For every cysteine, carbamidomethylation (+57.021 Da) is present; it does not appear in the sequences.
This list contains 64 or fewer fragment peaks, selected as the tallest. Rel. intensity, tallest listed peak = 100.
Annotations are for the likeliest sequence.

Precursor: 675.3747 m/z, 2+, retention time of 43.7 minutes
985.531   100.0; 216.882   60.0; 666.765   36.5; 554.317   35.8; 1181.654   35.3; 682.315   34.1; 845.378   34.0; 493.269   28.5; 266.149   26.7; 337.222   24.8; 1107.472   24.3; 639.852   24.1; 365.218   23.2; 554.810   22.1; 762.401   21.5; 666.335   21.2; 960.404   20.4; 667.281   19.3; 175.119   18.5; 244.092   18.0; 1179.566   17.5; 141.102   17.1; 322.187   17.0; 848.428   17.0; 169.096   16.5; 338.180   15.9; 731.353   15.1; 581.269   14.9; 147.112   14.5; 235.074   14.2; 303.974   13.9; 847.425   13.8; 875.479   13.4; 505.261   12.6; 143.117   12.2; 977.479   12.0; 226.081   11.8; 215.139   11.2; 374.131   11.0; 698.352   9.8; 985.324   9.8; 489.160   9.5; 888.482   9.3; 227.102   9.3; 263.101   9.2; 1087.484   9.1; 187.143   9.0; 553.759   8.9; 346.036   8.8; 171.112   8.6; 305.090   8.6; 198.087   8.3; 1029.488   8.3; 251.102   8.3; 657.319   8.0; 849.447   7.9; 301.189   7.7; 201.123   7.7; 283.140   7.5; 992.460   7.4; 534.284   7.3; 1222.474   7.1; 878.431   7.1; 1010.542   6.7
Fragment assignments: y1 147.112, y9 888.482, y10 985.531, y10++ 493.269, y12 1181.654, y13++ 639.852, b2 169.096, b3 266.149, b4 365.218, y2-NH3 201.123, y11-NH3++ 534.284, a2 141.102, a4 337.222
Candidates, best first:
1. APPVPPTSASLNAK (confidence 0.90)
Monoisotopic mass: 1348.7351 Da
Mass error: -0.2 ppm
Matched intensity: 30%
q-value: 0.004
Protein match: E3 ubiquitin/ISG15 ligase TRIM25 (TRIM25, A6QLA8)
Protein positions: 427-440
Observed mass: 1348.735 Da
Residues the ladder does not order: P6-A13
Probably mixed in: QDFDYTNEYR, charge 2, m/z 675.78; its peaks: y1 175.119, b2 244.092, y2 338.180, y4 581.269, y5 682.315, y6 845.378, y7 960.404, y8 1107.472

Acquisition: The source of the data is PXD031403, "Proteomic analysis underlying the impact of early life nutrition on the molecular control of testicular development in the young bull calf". The sample originates from Bos taurus. Peptides were generated by digestion with trypsin. Peptides were fragmented with HCD and the spectra were recorded on Q Exactive.